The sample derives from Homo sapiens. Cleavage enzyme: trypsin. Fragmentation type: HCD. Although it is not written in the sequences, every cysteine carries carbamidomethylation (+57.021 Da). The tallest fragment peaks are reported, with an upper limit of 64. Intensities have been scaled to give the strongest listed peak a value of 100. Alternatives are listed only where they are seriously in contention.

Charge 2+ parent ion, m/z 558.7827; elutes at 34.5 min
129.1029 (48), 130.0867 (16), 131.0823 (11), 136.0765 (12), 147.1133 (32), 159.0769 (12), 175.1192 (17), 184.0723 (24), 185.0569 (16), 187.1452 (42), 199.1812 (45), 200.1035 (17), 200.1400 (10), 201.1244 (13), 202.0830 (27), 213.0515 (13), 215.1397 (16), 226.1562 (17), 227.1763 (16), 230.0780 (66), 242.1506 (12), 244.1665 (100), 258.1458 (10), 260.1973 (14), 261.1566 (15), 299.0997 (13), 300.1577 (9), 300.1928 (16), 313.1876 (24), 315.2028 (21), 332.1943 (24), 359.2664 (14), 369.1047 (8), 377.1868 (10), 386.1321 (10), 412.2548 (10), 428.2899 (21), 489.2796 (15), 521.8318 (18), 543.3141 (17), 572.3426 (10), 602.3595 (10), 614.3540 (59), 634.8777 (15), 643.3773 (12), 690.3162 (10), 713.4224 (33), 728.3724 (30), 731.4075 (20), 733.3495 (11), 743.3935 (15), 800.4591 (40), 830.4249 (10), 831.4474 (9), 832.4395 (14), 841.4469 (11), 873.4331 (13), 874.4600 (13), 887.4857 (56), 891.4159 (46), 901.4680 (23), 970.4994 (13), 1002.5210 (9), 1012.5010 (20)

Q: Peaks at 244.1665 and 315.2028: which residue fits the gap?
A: Taking the difference yields 71.0363, in agreement with alanine (A), residue mass 71.0371.

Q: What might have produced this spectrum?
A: {"NDSSVADLAPK": "almost certain, 99%"}

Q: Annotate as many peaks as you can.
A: 244.1665 (y2), 230.0780 (b2), 614.3540 (y6), 887.4857 (y9), 129.1029 (y1-H2O), 800.4591 (y8), 713.4224 (y7), 147.1133 (y1), 202.0830 (a2), 428.2899 (y4), 315.2028 (y3), 226.1562 (y2-H2O), 543.3141 (y5), 130.0867 (y1-NH3), 213.0515 (b2-NH3), 299.0997 (b3-H2O), 258.1458 (int. SVA), 386.1321 (b4-H2O), 1002.5210 (y10), 300.1577 (int. ADL)

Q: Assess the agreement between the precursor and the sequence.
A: A theoretical m/z of 558.7802 puts the error at +4.5 ppm.

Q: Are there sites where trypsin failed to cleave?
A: There are none.